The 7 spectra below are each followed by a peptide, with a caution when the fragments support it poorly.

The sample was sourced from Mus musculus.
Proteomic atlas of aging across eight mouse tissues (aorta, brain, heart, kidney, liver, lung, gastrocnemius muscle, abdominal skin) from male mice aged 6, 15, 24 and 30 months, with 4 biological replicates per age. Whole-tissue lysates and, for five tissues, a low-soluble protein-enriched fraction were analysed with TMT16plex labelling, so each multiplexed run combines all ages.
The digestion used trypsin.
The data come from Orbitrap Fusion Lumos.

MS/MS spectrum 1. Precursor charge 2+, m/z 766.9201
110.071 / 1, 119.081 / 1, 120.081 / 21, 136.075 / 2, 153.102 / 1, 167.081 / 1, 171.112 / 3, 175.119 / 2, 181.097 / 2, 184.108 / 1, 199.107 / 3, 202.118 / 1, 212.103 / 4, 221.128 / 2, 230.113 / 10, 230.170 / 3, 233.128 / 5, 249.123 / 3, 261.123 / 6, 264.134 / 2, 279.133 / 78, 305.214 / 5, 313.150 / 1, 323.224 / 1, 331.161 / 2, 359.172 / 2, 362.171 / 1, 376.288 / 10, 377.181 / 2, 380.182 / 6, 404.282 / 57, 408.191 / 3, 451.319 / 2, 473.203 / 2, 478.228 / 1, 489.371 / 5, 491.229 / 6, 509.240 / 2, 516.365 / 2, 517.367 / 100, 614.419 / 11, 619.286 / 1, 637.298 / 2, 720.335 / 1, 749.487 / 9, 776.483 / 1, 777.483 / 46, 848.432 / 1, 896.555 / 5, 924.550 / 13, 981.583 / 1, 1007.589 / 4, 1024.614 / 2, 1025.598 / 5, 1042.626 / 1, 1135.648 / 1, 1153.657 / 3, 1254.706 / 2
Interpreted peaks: 279.133 is y2 +PY | 380.182 is y3 +T | 404.282 is b1 +[+304.2071]-V | 517.367 is b2 +I | 614.419 is b3 +P | 777.483 is b4 +Y | 924.550 is b5 +F | 1025.598 is b6 +T | 1153.657 is b7 +Q | 1254.706 is b8 +T | 261.123 is y2-H2O | 362.171 is y3-H2O | 1007.589 is b6-H2O | 1135.648 is b7-H2O | 376.288 is a1 | 489.371 is a2 | 749.487 is a4 | 896.555 is a5 | 171.112 is int. TP-CO | 181.097 is int. TP-H2O | 199.107 is int. TP | 202.118 is int. TQ-CO | 212.103 is int. TQ-H2O | 221.128 is int. FT-CO | 230.113 is int. TQ | 249.123 is int. FT | 313.150 is int. TQT-H2O | 331.161 is int. TQT | 359.172 is int. FTQ-H2O | 377.181 is int. FTQ | 408.191 is int. PYF | 478.228 is int. FTQT | 509.240 is int. PYFT | 637.298 is int. PYFTQ | 120.081 is Imm-F | 136.075 is Imm-Y | 305.214 is whole tag
Candidate peptides:
1) [+304.2071]-VIPYFTQTPY (firm, 99%)

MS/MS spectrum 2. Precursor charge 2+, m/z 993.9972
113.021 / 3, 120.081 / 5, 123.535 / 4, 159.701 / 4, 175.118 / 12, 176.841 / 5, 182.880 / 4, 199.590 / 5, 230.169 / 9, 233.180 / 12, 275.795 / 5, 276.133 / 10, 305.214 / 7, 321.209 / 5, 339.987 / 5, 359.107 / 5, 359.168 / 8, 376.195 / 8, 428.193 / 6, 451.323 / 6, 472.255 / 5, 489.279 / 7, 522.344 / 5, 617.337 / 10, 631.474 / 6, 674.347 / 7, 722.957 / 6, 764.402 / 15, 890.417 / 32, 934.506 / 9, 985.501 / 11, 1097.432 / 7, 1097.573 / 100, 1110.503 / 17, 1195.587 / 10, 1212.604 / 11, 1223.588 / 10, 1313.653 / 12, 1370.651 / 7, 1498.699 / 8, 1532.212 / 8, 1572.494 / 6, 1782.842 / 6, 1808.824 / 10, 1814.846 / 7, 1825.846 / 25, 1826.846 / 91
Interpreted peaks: 175.118 is y1 +R | 376.195 is y3 +NS | 489.279 is y4 +I | 617.337 is y5 +Q | 764.402 is y6 +F | 934.506 is y8 +GI | 1097.573 is y9 +Y | 1212.604 is y10 +D | 1313.653 is y11 +T | 674.347 is b4 | 890.417 is b6 +TD | 1110.503 is b8 +YG | 1223.588 is b9 +I | 1370.651 is b10 +F | 1498.699 is b11 +Q | 359.168 is y3-NH3 | 472.255 is y4-NH3 | 1195.587 is y10-NH3 | 276.133 is int. FQ | 120.081 is Imm-F | 305.214 is whole tag
Candidate peptides:
1) [+304.2071]-GD[-18.0106]QSTDYGIFQINSR (tentative, 55%)
2) [+304.2071]-GDQS[-18.0106]TDYGIFQINSR (speculative, 30%)
3) other (speculative, 15%)
Localization is not certain.

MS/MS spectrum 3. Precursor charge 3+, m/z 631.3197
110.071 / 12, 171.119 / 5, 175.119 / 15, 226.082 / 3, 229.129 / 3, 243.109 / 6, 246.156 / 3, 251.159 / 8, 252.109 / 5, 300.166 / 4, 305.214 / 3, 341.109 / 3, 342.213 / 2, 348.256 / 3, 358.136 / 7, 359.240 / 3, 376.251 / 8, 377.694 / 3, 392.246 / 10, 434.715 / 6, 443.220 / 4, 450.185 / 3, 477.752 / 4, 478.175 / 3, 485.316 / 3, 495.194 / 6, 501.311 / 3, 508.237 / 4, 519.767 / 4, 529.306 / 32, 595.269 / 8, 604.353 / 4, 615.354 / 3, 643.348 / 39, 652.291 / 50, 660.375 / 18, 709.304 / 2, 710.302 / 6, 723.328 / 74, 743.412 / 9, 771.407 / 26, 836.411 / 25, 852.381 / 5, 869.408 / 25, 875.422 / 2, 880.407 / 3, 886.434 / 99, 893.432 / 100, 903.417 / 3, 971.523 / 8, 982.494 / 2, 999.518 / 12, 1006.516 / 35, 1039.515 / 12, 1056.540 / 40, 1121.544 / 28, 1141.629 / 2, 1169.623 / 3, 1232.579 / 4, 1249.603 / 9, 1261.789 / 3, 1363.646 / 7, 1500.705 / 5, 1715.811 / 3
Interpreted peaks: 175.119 is y1 +R | 246.156 is y2 +A | 359.240 is y3 +L | 508.237 is y4 +C[+45.9877] | 595.269 is y5 +S | 652.291 is y6 +G | 723.328 is y7 +A | 836.411 is y8 +L | 893.432 is y9 +G | 1006.516 is y10 +L | 1121.544 is y11 +D | 1249.603 is y12 +Q | 1363.646 is y13 +N | 376.251 is b1 +[+304.2071]-A | 529.306 is b2 +H[+15.9949] | 643.348 is b3 +N | 771.407 is b4 +Q | 886.434 is b5 +D | 999.518 is b6 +L | 1056.540 is b7 +G | 1169.623 is b8 +L | 229.129 is y2-NH3 | 342.213 is y3-NH3 | 875.422 is y9-H2O | 1232.579 is y12-NH3 | 377.694 is b4-NH3++ | 869.408 is b5-NH3 | 434.715 is b5-H2O++ | 982.494 is b6-NH3 | 1039.515 is b7-NH3 | 519.767 is b7-H2O++ | 348.256 is a1 | 501.311 is a2 | 615.354 is a3 | 743.412 is a4 | 971.523 is a6 | 1141.629 is a8 | 243.109 is int. NQ | 358.136 is int. NQD | 110.071 is Imm-H | 305.214 is whole tag
Candidate peptides:
1) [+304.2071]-AH[+15.9949]NQDLGLAGSC[+45.9877]LAR (speculative, 35%)
2) other (fair, 65%)

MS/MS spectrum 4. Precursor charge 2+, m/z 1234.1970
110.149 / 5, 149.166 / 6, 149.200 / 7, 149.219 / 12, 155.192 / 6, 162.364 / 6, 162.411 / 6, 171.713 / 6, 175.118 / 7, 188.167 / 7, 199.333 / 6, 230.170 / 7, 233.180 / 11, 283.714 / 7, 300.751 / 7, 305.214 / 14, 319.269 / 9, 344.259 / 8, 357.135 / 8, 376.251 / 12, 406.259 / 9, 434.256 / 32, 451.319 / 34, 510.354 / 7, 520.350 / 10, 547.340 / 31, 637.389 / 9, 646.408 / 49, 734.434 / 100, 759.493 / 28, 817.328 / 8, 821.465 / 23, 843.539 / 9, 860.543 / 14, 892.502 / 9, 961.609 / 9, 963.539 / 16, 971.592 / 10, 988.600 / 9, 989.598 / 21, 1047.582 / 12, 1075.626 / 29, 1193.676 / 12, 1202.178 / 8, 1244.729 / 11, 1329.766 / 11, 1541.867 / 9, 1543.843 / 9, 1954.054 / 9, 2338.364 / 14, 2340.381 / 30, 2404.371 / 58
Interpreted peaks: 451.319 is y1 +K[+304.2071] | 637.389 is y3 +GE | 734.434 is y4 +P | 821.465 is y5 +S | 892.502 is y6 +A | 963.539 is y7 +A | 434.256 is b1 +[+304.2071]-E | 547.340 is b2 +I | 646.408 is b3 +V | 759.493 is b4 +L | 860.543 is b5 +T | 988.600 is b6 +Q | 1075.626 is b7 +S | 406.259 is a1 | 305.214 is whole tag | 989.598 is b6 isotope
Candidate peptides:
1) [+304.2071]-EIVLTQSPALM[+15.9949]AASPGEK[+304.2071] isolated at M+1 (fair, 80%)
2) [+304.2071]-EIVLTQSP[+15.9949]ALMAASPGEK[+304.2071] isolated at M+1 (speculative, 20%)
Localization is not certain.

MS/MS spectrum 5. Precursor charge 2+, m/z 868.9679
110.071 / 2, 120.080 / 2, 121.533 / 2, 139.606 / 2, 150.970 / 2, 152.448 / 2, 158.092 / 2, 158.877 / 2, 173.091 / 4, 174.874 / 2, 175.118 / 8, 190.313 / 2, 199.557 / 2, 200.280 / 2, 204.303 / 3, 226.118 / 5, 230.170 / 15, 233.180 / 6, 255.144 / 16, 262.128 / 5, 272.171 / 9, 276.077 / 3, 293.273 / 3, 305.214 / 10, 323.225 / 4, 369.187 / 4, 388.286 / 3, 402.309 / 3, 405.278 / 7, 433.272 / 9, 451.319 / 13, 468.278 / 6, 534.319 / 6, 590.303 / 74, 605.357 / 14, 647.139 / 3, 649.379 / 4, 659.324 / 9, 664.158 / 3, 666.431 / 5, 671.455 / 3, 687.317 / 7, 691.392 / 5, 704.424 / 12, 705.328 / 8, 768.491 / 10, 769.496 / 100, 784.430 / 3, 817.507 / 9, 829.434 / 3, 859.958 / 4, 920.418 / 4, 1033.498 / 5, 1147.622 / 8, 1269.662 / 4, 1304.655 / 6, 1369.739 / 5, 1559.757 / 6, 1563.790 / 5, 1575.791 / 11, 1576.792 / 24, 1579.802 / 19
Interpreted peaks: 175.118 is y1 +R | 272.171 is y2 +P | 590.303 is y5 +GFN | 705.328 is y6 +N[+0.9840] | 920.418 is y8 +TN | 1033.498 is y9 +I | 1304.655 is y12 +TAV | 433.272 is b1 +[+304.2071]-Q | 534.319 is b2 +T | 605.357 is b3 +A | 704.424 is b4 +V | 817.507 is b5 +I | 1147.622 is b8 +TNN[+0.9840] | 158.092 is y1-NH3 | 255.144 is y2-NH3 | 369.187 is y3-NH3 | 405.278 is a1 | 859.958 is precursor-H2O++ | 120.080 is Imm-F | 305.214 is whole tag
Candidate peptides:
1) [+304.2071]-QTAVITNN[+0.9840]GFNPR (firm, 99%)

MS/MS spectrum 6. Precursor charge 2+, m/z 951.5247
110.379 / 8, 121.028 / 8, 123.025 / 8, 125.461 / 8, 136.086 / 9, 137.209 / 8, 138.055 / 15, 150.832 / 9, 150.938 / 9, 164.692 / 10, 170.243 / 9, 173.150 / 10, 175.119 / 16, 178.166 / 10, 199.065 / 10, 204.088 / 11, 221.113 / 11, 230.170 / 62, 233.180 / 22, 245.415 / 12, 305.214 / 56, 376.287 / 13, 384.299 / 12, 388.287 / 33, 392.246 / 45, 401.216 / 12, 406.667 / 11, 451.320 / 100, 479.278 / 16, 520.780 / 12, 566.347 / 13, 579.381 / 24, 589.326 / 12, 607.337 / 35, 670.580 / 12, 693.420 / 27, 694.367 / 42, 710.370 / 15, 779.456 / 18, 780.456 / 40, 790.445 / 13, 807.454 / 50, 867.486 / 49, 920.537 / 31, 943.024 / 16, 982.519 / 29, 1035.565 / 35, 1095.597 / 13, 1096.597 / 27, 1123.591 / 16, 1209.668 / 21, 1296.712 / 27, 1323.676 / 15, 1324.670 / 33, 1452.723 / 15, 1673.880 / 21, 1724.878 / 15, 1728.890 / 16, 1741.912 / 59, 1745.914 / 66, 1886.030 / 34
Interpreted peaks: 451.320 is y1 +K[+304.2071] | 579.381 is y2 +Q | 693.420 is y3 +N | 780.456 is y4 +S | 867.486 is y5 +S | 982.519 is y6 +D | 1095.597 is y7 +L | 392.246 is b1 +[+304.2071]-S | 479.278 is b2 +S | 607.337 is b3 +Q | 694.367 is b4 +S | 807.454 is b5 +L | 920.537 is b6 +L | 1035.565 is b7 +D | 1323.676 is b10 +SSN | 589.326 is b3-H2O | 779.456 is a5 | 305.214 is whole tag
Candidate peptides:
1) [+304.2071]-SSQSLLDSSNQK[+304.2071] (fair, 75%)
2) other (speculative, 25%)

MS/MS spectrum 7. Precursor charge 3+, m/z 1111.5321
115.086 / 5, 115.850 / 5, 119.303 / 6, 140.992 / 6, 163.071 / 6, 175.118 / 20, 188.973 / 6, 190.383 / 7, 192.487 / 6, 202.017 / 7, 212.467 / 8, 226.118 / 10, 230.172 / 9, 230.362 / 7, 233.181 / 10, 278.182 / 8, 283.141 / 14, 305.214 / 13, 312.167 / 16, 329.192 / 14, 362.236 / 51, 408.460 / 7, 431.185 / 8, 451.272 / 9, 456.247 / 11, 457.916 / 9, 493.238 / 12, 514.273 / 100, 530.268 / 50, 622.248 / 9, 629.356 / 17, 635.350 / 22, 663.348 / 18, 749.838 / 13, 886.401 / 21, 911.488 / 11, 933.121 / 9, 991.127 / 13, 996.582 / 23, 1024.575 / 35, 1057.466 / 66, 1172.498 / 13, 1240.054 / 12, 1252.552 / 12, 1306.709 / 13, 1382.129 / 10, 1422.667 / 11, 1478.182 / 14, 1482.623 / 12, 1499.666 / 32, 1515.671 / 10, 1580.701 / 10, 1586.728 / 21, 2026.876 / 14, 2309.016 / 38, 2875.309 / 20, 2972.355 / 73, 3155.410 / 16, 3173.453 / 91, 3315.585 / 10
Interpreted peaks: 175.118 is y1 +R | 329.192 is y3 +PG | 514.273 is y5 +GQ | 886.401 is y9 | 1057.466 is y11 +GN | 1172.498 is y12 +D | 749.838 is y15++ +P[+15.9949]GR | 2026.876 is y21 | 2309.016 is y24 +PGQ | 1240.054 is y26++ +GL | 991.127 is y31+++ | 362.236 is b1 +[+304.2071]-G | 629.356 is b4 +PP[+15.9949]G | 911.488 is b7 +PQG | 1024.575 is b8 +L | 1306.709 is b11 +PGQ | 312.167 is y3-NH3 | 996.582 is a8 | 226.118 is int. PQ | 283.141 is int. GPQ | 493.238 is int. PP[+15.9949]GPQ | 305.214 is whole tag
Candidate peptides:
1) [+304.2071]-GPP[+15.9949]GPQGLPGQP[+15.9949]GTAGEP[+15.9949]GRDGNP[+15.9949]GSDGQPGR (speculative, 35%)
2) other (fair, 65%)